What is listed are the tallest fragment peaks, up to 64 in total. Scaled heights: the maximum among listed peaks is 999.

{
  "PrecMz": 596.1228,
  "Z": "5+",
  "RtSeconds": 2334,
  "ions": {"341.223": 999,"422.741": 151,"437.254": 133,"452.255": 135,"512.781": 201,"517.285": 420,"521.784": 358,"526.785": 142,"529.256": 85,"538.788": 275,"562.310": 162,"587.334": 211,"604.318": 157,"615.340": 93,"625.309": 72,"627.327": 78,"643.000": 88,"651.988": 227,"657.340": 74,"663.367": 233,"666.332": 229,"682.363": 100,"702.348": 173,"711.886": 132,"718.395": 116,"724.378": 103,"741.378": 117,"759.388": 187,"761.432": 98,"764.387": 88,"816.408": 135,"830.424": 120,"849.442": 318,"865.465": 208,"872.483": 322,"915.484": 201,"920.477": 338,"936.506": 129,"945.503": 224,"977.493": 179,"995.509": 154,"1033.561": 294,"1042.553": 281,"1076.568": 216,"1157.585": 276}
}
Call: NGIAVEKPIYNHVTGLLDPPELIQPPK plus an aluminium ion in place of three protons (+23.958 Da), site not determined [tentative]
Precursor neutral mass: 2975.578 Da
Fragment matches: 341.223 y3, 945.503 y8, 1042.553 y9, 521.784 y9 2+, 1157.585 y10, 718.395 b13 2+, 452.255 y4-NH3, 512.781 y9-H2O 2+, 627.327 y11-NH3 2+, 711.886 y13-H2O 2+, 437.254 b5-H2O, 625.309 int PIYNH, 702.348 int PPE[+23.9581]LIQ

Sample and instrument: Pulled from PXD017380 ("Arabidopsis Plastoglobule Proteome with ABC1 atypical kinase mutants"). Origin (species): Arabidopsis thaliana. Experimental condition: strain: Col-0; time: 2.5 weeks growth; medium: soil, 16 hour photoperiod. Proteolytic enzyme: trypsin. Data were collected on Q Exactive.